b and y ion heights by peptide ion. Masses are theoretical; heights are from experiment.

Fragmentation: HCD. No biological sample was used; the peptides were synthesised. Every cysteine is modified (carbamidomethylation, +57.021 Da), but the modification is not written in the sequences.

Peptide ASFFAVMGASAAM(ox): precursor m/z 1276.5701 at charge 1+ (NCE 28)
166.053 202 y1
237.090 384 y2
306.145 76 b3
308.127 226 y3
395.159 273 y4
453.213 425 b4
466.197 180 y5
523.218 648 y6
524.250 727 b5
623.319 977 b6
654.259 999 y7
753.327 264 y8
754.359 364 b7
811.381 523 b8
824.364 61 y9
882.418 580 b9
969.450 150 b10
1040.487 103 b11
1111.524 64 b12

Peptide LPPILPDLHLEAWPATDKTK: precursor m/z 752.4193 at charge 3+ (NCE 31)
147.113 124 y1
211.144 999 b2
248.160 43 y2
308.197 48 b3
376.255 84 y3
380.714 63 y7^2
421.281 52 b4
491.282 38 y4
534.365 31 b5
592.330 35 y5
630.335 26 y11^2
663.367 32 y6
698.865 101 y12^2
755.407 187 y13^2
760.420 487 y7
812.920 39 y14^2
861.446 704 y15^2
917.989 375 y16^2
946.499 115 y8
974.531 105 y17^2
1017.536 100 y9
1023.057 574 y18^2
1146.579 119 y10
1259.663 95 y11
1396.722 37 y12
1721.886 56 y15

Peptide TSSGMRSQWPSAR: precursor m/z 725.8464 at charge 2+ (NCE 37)
175.119 999 y1
189.087 195 b2
246.156 72 y2
333.140 61 b4
333.188 71 y3
430.241 792 y4
588.291 130 y10^2
616.320 373 y5
620.282 144 b6
631.807 142 y11^2
675.323 81 y12^2
707.314 136 b7
744.379 198 y6
831.411 599 y7
835.373 418 b8
1021.452 498 b9
1205.537 138 b11
1276.574 50 b12